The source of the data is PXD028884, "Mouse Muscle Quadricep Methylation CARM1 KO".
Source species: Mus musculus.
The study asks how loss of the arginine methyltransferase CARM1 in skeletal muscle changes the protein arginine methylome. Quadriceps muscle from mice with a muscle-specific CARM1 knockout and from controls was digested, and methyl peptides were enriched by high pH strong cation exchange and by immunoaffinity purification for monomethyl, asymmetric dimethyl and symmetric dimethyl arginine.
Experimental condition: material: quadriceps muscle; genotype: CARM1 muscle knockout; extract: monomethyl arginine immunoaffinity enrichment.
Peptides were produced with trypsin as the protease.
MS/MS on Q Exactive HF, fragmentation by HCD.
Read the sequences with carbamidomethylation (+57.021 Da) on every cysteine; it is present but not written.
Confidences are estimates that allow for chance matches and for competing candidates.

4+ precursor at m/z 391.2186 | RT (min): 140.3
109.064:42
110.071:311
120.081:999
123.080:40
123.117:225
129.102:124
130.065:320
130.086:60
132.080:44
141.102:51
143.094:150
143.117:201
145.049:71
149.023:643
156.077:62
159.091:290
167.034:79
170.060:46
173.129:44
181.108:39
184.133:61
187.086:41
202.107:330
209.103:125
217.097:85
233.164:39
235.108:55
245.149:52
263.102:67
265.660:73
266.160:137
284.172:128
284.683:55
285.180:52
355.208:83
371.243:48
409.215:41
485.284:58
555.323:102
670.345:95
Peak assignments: y2 +HK at 284.17, y3 +A at 355.21, y5 +SL at 555.32, y6 +D at 670.35, y7(2+) +F at 409.22, y1-H2O at 129.10, y1-NH3 at 130.09, y2-H2O at 266.16, b3-H2O at 371.24, immonium H at 110.07, immonium F at 120.08, immonium W at 159.09
Assignment: KLFWGIFDSLAHK, strong
Formula: C77H112N18O17; Monoisotopic mass: 1560.8453 Da; Matched intensity: 43%; Cleavages seen: 5 of 12; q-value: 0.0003; Measured neutral mass: 1560.845 Da